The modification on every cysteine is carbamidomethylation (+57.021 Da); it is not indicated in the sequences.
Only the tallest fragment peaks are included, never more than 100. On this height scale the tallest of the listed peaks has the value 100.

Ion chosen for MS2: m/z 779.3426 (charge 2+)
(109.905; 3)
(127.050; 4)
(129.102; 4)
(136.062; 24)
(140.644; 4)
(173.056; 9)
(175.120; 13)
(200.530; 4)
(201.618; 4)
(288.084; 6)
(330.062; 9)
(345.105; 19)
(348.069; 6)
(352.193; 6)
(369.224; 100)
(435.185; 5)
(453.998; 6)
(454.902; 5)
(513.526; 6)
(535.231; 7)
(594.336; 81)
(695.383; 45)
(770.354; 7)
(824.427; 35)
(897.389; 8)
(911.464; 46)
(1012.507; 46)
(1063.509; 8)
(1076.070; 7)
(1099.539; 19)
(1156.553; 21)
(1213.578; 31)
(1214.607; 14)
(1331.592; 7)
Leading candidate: GN[Deamidated]GDGGSTSETPQPPR - firm
Modifications: deamidation on N2 | Molecular formula: C61H96N20O28 | Precursor mass error: +0.2 ppm | Matched intensity: 76% | Organism: Homo sapiens | Neutral mass: 1556.671 Da
Interpreted peaks: 173.056 = b_2 | 175.120 = y_1 | 288.084 = internal-N[Deamidated]GD | 345.105 = b_4 | 369.224 = y_3 | 594.336 = y_5 | 695.383 = y_6 | 824.427 = y_7 | 911.464 = y_8 | 1012.507 = y_9 | 1099.539 = y_10 | 1156.553 = y_11 | 1213.578 = y_12

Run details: The sample material stems from Homo sapiens. Fragmentation used: HCD.